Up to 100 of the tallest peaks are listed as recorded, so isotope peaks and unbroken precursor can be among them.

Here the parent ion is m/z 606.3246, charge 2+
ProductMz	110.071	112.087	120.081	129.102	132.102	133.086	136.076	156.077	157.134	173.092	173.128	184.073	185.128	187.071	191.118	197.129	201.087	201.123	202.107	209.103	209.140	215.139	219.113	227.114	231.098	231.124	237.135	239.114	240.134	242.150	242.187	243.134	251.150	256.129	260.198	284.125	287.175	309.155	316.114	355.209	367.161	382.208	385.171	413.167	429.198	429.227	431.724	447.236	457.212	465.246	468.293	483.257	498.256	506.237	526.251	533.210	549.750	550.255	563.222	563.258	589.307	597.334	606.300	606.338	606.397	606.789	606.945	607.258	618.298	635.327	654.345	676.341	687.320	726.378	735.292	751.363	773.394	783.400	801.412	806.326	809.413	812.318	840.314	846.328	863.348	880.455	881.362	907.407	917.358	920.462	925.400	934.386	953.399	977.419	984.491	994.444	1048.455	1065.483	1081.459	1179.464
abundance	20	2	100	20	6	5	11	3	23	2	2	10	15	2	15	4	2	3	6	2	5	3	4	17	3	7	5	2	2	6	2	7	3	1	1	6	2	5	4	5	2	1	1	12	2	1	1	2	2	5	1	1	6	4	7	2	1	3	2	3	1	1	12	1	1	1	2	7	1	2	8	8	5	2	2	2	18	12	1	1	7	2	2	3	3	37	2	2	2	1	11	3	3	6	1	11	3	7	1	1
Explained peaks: y2+ +HA at 227.114, y3+ +K at 355.209, y4+ +L at 468.293, y5+ +E at 597.334, y6+ +E at 726.378, y7+ +G at 783.400, y8+ +P at 880.455, b2+ +AL at 185.128, y2-H2O+ at 209.103, y8-H2O++ at 431.724, a2+ at 157.134, int GE at 187.071, int EL-CO at 215.139, int LK at 242.187, int EL at 243.134, int PGE at 284.125, int GEE at 316.114, int PGEE at 413.167, int GEEL at 429.198, int PGEEL at 526.251, int PGEELK at 654.345, Imm-H at 110.071, Imm-F at 120.081
Interpretation: ALFPGEELKHA (99%)
Mods: none
Elemental formula: C56H86N14O16
Calculated mass: 1210.6346 Da
Error: +0.0 ppm
From protein: Krueppel-like factor 5 (KLF5, Q13887)
Protein positions: 44-54
Species: Homo sapiens
Precursor neutral mass: 1210.635 Da
Residues the ladder does not order: A1-L2, H10-A11

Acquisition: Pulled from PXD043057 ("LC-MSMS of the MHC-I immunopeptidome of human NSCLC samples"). Origin (species): Homo sapiens. Experimental condition: material: lung tumor tissue; clinical group: non-small cell lung carcinoma; extract: MHC class I immunoprecipitation (W6/32), eluted peptides. The samples were not digested with a protease. MS used: orbitrap.